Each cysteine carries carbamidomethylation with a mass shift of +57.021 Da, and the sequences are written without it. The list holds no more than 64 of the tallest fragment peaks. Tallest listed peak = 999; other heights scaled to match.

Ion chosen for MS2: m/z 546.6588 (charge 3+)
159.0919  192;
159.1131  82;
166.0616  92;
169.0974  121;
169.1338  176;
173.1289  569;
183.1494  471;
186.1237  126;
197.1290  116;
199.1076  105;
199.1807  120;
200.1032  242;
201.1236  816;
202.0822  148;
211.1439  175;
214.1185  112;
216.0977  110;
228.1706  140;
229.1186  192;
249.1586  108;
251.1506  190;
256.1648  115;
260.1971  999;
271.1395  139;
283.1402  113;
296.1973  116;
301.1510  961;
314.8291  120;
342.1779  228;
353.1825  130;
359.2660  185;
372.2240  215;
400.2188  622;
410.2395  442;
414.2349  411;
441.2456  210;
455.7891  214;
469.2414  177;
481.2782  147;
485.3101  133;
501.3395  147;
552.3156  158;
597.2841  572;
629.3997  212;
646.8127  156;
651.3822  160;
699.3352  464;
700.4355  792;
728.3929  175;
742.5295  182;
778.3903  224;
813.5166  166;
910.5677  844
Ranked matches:
* VSNVLSQPLAQAAVKL (confidence 0.99)
Modifications: none
Precursor mass error: +2.1 ppm
Matched intensity: 51%
Backbone bonds with an ion: 9 of 15
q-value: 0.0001
Source protein: Dolichyl-diphosphooligosaccharide--protein glycosyltransferase subunit 2 (Rpn2, Q9DBG6)
Precursor neutral mass: 1636.955 Da
Labelled peaks: 159.1131 is a(2) | 169.0974 is b(2)-H2O | 260.1971 is y(2) | 271.1395 is internal-AQA | 283.1402 is b(3)-H2O | 301.1510 is b(3) | 342.1779 is internal-AQAA | 359.2660 is y(3) | 372.2240 is a(4) | 400.2188 is b(4) | 410.2395 is internal-QPLA | 414.2349 is internal-SNVL | 455.7891 is y(9)²⁺ | 481.2782 is internal-PLAQA | 501.3395 is y(5) | 552.3156 is internal-PLAQAA | 629.3997 is y(6) | 700.4355 is y(7) | 728.3929 is b(7) | 813.5166 is y(8) | 910.5677 is y(9)

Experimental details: Take into account that no protease digestion was applied to these peptides. Acquired on Q Exactive.